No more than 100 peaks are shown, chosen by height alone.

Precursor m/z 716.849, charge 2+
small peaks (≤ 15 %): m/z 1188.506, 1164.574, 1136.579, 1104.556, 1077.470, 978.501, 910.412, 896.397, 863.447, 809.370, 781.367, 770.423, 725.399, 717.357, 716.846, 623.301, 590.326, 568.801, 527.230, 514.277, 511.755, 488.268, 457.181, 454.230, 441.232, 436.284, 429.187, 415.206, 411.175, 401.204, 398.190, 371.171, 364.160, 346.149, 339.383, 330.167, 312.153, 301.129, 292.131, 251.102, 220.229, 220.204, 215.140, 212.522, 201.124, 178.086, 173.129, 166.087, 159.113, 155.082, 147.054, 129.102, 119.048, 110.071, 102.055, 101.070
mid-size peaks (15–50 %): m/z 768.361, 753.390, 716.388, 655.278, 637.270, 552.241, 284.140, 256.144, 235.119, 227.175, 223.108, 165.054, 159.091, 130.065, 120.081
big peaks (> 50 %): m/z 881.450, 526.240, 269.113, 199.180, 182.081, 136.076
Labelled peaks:
- 182.081: y1 +Y
- 269.113: y2 +S
- 552.241: y4 +PW
- 1077.470: y8
- 227.175: b2 +LI
- 590.326: b5 +EPH
- 753.390: b6 +Y
- 881.450: b7 +Q
- 441.232: b7^2
- 978.501: b8 +P
- 1164.574: b9 +W
- 251.102: y2-H2O
- 1188.506: y9-H2O
- 863.447: b7-H2O
- 199.180: a2
- 725.399: a6
- 1136.579: a9
- 716.846: p^2
- 235.119: int PH
- 256.144: int PW-CO
- 284.140: int PW
- 301.129: int HY
- 346.149: int EPH-H2O
- 364.160: int EPH
- 371.171: int PWS
- 429.187: int HYQ
- 526.240: int PHYQ
- 809.370: int PHYQPW
- 101.070: Q immonium
- 102.055: E immonium
- 110.071: H immonium
- 136.076: Y immonium
- 159.091: W immonium
Likeliest peptide: LIEPHYQPWSY
Certainty: 99%
PTMs: none; Theoretical neutral mass: 1431.6823 Da; Intensity explained: 65%; Protein match: RUN domain-containing protein 1 (RUNDC1, Q96C34); Location: 564-574; Residues whose order the peaks leave open: P4-H5

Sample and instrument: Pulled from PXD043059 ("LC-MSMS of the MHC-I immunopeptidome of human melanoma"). Biological source: Homo sapiens. Recorded for this sample: extract: MHC class I immunoprecipitated peptides. No protease step here; the peptides were measured undigested. Run on orbitrap.